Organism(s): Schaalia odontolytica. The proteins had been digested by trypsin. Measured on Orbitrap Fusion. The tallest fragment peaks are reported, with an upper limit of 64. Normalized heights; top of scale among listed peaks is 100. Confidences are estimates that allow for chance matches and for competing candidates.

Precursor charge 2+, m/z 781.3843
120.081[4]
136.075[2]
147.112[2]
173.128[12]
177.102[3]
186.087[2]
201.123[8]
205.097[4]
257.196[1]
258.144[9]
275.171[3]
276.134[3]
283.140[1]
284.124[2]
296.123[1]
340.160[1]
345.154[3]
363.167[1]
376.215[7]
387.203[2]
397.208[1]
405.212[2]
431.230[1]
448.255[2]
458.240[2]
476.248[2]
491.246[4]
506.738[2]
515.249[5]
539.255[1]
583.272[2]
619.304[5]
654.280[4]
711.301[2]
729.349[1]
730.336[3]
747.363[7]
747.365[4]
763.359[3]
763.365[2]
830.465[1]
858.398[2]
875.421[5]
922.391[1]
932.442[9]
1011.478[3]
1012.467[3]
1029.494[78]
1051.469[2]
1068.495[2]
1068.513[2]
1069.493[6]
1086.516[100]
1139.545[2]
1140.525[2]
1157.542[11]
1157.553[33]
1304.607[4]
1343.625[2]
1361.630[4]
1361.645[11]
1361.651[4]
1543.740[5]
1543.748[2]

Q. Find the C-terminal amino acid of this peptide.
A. It is lysine (K).

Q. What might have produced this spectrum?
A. {"SIGFAGPGQQQDTGAK": "99%"}

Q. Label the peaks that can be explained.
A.
  120.081 imm. F
  147.112 y(1)
  173.128 a(2)
  177.102 internal GF-CO
  186.087 internal GQ
  201.123 b(2)
  205.097 internal GF
  258.144 b(3)
  275.171 y(3)
  276.134 internal GFA
  283.140 internal PGQ
  340.160 internal GPGQ
  376.215 y(4)
  387.203 b(4)-H2O
  405.212 b(4)
  448.255 a(5)
  458.240 b(5)-H2O
  476.248 b(5)
  491.246 y(5)
  506.738 y(10)-NH3²⁺
  515.249 y(10)²⁺
  539.255 internal PGQQQ
  619.304 y(6)
  654.280 internal PGQQQD
  729.349 y(7)-H2O
  730.336 y(7)-NH3
  747.363 y(7)
  858.398 y(8)-NH3
  875.421 y(8)
  932.442 y(9)
  1011.478 y(10)-H2O
  1012.467 y(10)-NH3
  1029.494 y(10)
  1068.513 y(11)-H2O
  1069.493 y(11)-NH3
  1086.516 y(11)
  1139.545 y(12)-H2O
  1140.525 y(12)-NH3
  1157.553 y(12)
  1343.625 y(14)-H2O
  1361.645 y(14)

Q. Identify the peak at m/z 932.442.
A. The peak at m/z 932.442 comes from y(9), that is, the last 9 residues (GQQQDTGAK), charge 1+.

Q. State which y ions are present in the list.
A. y1, y3, y4, y5, y6, y7, y8, y9, y10, y11, y12 and y14.